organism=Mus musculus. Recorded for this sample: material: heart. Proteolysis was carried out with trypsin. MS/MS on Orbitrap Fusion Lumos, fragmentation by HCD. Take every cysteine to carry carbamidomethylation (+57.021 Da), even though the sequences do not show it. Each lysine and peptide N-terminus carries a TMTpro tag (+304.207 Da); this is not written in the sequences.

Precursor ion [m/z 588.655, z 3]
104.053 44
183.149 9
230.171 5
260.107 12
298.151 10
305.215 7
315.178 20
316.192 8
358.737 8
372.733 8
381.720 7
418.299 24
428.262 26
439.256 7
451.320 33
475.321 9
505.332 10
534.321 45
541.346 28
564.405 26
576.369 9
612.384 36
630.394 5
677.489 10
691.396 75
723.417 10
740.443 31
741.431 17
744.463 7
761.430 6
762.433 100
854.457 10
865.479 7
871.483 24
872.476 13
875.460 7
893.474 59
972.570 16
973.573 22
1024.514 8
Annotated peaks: 315.178 y3 +GT(-h2o)R; 428.262 y4 +L; 541.346 y5 +L; 612.384 y6 +A; 740.443 y7 +Q; 871.483 y8 +M; 418.299 b1 +I; 505.332 b2 +S; 576.369 b3 +A; 691.396 b4 +D; 762.433 b5 +A; 893.474 b6 +M; 1024.514 b7 +M; 298.151 y3-NH3; 723.417 y7-NH3; 854.457 y8-NH3; 875.460 b6-H2O; 865.479 a6; 260.107 int(MQ); 104.053 imm(M); 305.215 tag ion
Peptide matches:
- ISADAMMQALLGT(-h2o)R (85%)
Mods: dehydration on T13; Molecular formula: C69[13C]7H131N19[15N]2O22S2; Monoisotopic mass: 1762.9395 Da; Explained intensity: 68%; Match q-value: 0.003; From protein: Troponin I, cardiac muscle (Tnni3, P48787); Protein's organism: Mus musculus